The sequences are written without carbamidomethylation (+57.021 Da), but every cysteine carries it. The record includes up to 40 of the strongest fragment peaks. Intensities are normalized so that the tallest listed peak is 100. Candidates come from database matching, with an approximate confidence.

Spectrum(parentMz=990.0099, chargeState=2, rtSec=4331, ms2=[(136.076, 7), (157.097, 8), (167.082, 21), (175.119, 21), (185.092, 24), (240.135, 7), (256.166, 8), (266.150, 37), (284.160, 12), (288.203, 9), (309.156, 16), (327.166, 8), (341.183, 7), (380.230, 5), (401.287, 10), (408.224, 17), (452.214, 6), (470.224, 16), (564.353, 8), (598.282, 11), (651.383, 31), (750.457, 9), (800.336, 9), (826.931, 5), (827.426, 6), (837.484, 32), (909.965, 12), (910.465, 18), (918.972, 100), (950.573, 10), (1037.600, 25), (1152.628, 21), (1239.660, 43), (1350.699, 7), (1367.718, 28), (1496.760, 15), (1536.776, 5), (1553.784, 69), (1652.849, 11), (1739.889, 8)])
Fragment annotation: imm. Y at 136.076, internal VG at 157.097, internal PS-H2O at 167.082, y1 at 175.119, internal PS at 185.092, b3 at 240.135, internal PSV-H2O at 266.150, internal PSV at 284.160, y2 at 288.203, b4-H2O at 309.156, b4 at 327.166, internal PSVG at 341.183, y3 at 401.287, b5-H2O at 408.224, internal PSVGE at 470.224, y4 at 564.353, internal PSVGEQ at 598.282, y5 at 651.383, y6 at 750.457, y15++ at 826.931, y15++ isotope at 827.426, y7 at 837.484, y17-H2O++ at 909.965, y17-NH3++ at 910.465, y17++ at 918.972, y8 at 950.573, y9 at 1037.600, y10 at 1152.628, y11 at 1239.660, y12-NH3 at 1350.699, y12 at 1367.718, y13 at 1496.760, y14 at 1553.784, y15 at 1652.849, y16 at 1739.889
Proposed sequence: AAPSVGEQSDSLSVSYLIR - 99%
Elemental formula: C85H139N23O31 | Monoisotopic mass: 1978.0007 Da | Mass error: +2.3 ppm | Intensity explained: 95% | Bonds covered: 17 of 18 | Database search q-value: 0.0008 | Species: Ectocarpus siliculosus | Neutral mass: 1978.005 Da | Residues the ladder does not order: none

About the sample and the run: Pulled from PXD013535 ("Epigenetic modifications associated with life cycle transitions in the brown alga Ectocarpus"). Taxonomy: Ectocarpus siliculosus. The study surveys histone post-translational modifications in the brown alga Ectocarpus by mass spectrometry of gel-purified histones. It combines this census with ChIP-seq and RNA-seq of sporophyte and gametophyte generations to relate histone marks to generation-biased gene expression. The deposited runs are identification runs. The protein sample was treated with trypsin for digestion. Peptides were fragmented with HCD and the spectra were recorded on Q Exactive HF-X.